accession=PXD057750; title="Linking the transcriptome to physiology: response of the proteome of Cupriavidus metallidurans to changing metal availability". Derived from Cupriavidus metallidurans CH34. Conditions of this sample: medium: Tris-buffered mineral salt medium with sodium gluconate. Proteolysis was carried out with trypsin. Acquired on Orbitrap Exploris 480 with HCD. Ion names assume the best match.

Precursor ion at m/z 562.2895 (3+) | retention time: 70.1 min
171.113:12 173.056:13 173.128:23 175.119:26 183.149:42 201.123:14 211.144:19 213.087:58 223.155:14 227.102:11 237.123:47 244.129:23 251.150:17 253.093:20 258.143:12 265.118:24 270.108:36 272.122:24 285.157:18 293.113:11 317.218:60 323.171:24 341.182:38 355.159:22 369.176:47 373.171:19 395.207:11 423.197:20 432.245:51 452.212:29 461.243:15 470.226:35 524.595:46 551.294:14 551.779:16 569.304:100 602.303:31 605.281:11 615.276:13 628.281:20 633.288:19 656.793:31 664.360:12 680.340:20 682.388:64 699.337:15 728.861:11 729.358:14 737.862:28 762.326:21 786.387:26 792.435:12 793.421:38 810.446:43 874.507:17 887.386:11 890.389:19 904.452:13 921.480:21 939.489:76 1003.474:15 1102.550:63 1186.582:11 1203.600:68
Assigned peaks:
317.218  y3
432.245  y4
569.304  y5
285.157  y5++
682.388  y6
810.446  y7
939.489  y8
1102.550  y9
551.779  y9++
1203.600  y10
602.303  y10++
737.862  y13++
786.387  y14++
524.595  y14+++
211.144  b2
1003.474  b9
551.294  y5-H2O
792.435  y7-H2O
793.421  y7-NH3
921.480  y8-H2O
461.243  y8-H2O++
1186.582  y10-NH3
728.861  y13-H2O++
183.149  a2
171.113  int(GL)
173.056  int(N[+0.9840]G)
173.128  int(VT-CO)
201.123  int(VT)
213.087  int(PN[+0.9840])
223.155  int(LH-CO)
237.123  int(TY-CO)
251.150  int(LH)
253.093  int(HD)
258.143  int(GVT)
265.118  int(TY)
270.108  int(PN[+0.9840]G)
272.122  int(N[+0.9840]GV)
293.113  int(YE)
369.176  int(PN[+0.9840]GV)
373.171  int(N[+0.9840]GVT)
423.197  int(LHDG)
470.226  int(PN[+0.9840]GVT)
633.288  int(PN[+0.9840]GVTY)
729.358  y13-H2O++ isotope
Best match: LPN[+0.9840]GVTYEQLHDGLK
Certainty: 98%
Modified residues: deamidation on N3
Formula: C75H117N19O25
Calculated mass: 1683.8468 Da
Precursor error: -0.1 ppm
Bond coverage: 10 of 14
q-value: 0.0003
From protein: 2-aminoethylphosphonate--pyruvate transaminase (phnW, Q1LMD7)
Location: 297-311
Species: Cupriavidus metallidurans
Stretches of unproven order: N3-V5, G13-K15